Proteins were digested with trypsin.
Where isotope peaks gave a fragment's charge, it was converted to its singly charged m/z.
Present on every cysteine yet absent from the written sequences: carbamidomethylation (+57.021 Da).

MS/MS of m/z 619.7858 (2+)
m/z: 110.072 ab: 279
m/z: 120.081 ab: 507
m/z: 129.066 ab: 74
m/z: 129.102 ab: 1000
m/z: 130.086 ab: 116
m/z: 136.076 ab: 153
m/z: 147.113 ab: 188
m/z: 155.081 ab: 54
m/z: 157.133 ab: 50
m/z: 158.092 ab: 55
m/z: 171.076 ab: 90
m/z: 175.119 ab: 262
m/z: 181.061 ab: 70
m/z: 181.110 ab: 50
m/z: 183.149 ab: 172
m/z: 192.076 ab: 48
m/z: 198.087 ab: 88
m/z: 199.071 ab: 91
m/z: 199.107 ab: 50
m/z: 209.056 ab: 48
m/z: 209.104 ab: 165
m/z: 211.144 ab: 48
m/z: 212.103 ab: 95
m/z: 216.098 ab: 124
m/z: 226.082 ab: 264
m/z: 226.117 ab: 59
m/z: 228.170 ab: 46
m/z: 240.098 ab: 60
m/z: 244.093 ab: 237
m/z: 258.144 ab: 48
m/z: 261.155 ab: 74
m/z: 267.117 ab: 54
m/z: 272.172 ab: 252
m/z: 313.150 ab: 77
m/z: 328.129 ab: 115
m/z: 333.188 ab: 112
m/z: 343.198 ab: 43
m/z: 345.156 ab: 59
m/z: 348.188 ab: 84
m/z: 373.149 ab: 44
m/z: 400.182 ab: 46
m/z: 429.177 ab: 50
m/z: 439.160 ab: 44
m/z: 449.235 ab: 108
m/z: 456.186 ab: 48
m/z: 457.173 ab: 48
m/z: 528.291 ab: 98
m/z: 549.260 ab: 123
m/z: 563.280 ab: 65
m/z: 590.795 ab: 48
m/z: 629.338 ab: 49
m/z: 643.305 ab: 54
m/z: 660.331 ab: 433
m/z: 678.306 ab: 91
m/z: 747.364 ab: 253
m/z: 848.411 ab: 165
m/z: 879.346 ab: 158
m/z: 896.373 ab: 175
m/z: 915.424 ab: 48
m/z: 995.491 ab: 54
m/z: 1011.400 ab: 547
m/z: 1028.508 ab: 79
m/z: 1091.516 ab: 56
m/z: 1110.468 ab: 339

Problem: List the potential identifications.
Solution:
1. ENFTSPNTSNK (almost certain)

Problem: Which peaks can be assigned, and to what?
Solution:
ion	m/z
y_1	147.11
y_2	261.16
y_3	348.19
y_4	449.24
y_5	563.28
y_6	660.33
y_7	747.36
y_8	848.41
b_2	244.09
y_1-H2O	129.10
y_1-NH3	130.09
y_6-NH3	643.31
y_10-H2O	1091.52
b_2-H2O	226.08
b_3-H2O	373.15
a_2	216.10
internal-PNT	313.15
internal-TSPN	400.18
immonium F	120.08

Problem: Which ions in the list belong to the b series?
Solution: b2.

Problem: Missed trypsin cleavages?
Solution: Zero missed sites.

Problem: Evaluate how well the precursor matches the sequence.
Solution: The expected m/z is 619.7860, making the error -0.4 ppm.